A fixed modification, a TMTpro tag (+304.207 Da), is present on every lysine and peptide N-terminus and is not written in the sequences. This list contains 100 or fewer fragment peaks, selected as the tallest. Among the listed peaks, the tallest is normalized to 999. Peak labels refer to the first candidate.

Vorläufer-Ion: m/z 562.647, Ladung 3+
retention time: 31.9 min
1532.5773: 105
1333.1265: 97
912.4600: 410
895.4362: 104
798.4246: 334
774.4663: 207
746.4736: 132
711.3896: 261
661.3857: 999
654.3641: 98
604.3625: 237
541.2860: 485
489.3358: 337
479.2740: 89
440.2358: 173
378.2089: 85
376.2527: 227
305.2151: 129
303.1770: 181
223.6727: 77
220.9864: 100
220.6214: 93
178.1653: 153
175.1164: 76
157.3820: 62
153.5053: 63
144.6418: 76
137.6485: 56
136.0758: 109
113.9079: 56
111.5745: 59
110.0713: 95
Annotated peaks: y1 +R at 175.1164, y3 +AG at 303.1770, y4 +H at 440.2358, y4 2+ at 220.6214, y5 +T at 541.2860, y6 +I at 654.3641, y7 +G at 711.3896, y8 +S at 798.4246, y9 +N at 912.4600, b1 +A at 376.2527, b2 +L at 489.3358, b3 +D at 604.3625, b4 +G at 661.3857, b5 +I at 774.4663, y9-NH3 at 895.4362, a5 at 746.4736, imm. H at 110.0713, intact tag at 305.2151
Match: ALDGINSGITHAGR (almost certain)
Formula: C65[13C]7H121N21[15N]2O23; Theoretical neutral mass: 1684.9181 Da; Cleavages seen: 12 of 13; From protein: Suprabasin (SBSN, Q6UWP8); Protein positions: 50-63; Organism: Homo sapiens; Precursor neutral mass: 1684.919 Da; Order taken from the database: A12-G13

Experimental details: Derived from Homo sapiens. The study looks for proteins that interact with NUDT5 by pulling down BFP-tagged NUDT5 from HAP1 cells carrying the MTHFD1 K56R mutation. Cells were grown in full IMDM, IMDM with dialysed FBS, or dialysed medium with adenosine; a catalytically inactive NUDT5 E112Q variant was also tested, and NUDT5 knockout cells served as control. Samples were in duplicate and multiplexed with TMT. Recorded for this sample: strain: HAP1; material: cells; genotype: MTHFD1 K56R; extract: BFP pulldown. Protease used: trypsin. The fragmentation method was HCD, and the measurements were made on Orbitrap Fusion Lumos.